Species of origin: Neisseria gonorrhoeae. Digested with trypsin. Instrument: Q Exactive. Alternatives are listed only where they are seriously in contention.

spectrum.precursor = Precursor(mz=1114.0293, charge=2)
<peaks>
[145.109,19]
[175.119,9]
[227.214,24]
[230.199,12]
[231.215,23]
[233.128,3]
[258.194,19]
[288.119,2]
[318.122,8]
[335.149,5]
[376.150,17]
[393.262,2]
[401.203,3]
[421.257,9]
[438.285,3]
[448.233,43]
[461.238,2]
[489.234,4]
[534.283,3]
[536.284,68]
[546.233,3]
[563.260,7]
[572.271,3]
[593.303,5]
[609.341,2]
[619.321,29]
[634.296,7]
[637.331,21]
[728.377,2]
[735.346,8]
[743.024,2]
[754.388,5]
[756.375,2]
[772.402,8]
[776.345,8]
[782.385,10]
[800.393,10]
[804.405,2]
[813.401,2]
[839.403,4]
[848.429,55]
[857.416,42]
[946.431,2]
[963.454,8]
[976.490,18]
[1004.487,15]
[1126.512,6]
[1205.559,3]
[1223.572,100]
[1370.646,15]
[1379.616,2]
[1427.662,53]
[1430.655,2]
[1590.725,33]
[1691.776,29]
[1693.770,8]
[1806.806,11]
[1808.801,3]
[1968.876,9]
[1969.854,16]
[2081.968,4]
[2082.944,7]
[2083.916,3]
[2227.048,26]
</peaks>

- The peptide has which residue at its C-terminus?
  It is arginine (R).

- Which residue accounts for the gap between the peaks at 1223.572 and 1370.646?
  The interval measures 147.074 and matches phenylalanine (F), residue mass 147.068.

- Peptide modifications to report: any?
  Yes, it carries an iTRAQ 4-plex tag on the N-terminus and carbamidomethylation on C16.

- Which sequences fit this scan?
  (+144.10)-LYDTYGFPYDLTADIC(+57.02)R [very strong, 99%]

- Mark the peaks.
  175.119 → y1
335.149 → y2
448.233 → y3
563.260 → y4
634.296 → y5
735.346 → y6
848.429 → y7
963.454 → y8
1126.512 → y9
1223.572 → y10
1370.646 → y11
1427.662 → y12
1590.725 → y13
1691.776 → y14
1806.806 → y15
1969.854 → y16
258.194 → b1
421.257 → b2
536.284 → b3
637.331 → b4
800.393 → b5
857.416 → b6
1004.487 → b7
1379.616 → b10
318.122 → y2-NH3
546.233 → y4-NH3
946.431 → y8-NH3
1205.559 → y10-H2O
619.321 → b4-H2O
782.385 → b5-H2O
839.403 → b6-H2O
230.199 → a1
393.262 → a2
772.402 → a5
976.490 → a7
2227.048 → precursor
288.119 → int. TAD
376.150 → int. PYD
401.203 → int. DLTA
489.234 → int. PYDL
145.109 → tag ion

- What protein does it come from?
  Alanine--tRNA ligase (alaS, Q5F7C4), residues 396 to 412.